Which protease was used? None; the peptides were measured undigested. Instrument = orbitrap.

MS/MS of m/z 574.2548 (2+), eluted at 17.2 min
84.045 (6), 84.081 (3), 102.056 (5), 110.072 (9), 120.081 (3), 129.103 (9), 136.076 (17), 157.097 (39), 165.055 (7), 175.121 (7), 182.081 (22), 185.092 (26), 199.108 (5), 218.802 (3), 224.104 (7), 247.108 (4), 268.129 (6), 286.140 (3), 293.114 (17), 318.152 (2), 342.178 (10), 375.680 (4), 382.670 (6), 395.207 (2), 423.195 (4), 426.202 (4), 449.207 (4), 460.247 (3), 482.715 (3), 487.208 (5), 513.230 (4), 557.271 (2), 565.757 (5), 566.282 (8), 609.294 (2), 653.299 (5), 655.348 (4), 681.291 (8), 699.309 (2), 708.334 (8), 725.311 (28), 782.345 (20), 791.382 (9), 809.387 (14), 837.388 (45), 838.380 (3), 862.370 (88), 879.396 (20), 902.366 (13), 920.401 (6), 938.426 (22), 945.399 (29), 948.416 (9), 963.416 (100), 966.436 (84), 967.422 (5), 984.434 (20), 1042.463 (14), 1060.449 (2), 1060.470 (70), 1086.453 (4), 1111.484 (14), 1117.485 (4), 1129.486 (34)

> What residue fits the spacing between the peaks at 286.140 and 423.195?
The separation is 137.055, consistent with histidine (H) at residue mass 137.059.

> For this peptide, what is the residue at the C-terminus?
That is tyrosine (Y).

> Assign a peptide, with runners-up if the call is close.
SPTHREEEY (confidence 0.99)

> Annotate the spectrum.
y7 = 963.42; y6 = 862.37; b8 = 966.44; y8 = 1060.47; b7 = 837.39; a2 = 157.10; y7-18 = 945.40; y5 = 725.31; b2 = 185.09; y1 = 182.08; imm. Y = 136.08; y2-18 = 293.11; y8-18 = 1042.46; a7 = 809.39; imm. H = 110.07; b8-18 = 948.42; b3-18 = 268.13; imm. E-18 = 84.05; int PT = 199.11; imm. E = 102.06; b4 = 423.20; b3 = 286.14

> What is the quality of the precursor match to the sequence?
Taking 574.2544 as the calculated m/z, the error equals +0.8 ppm.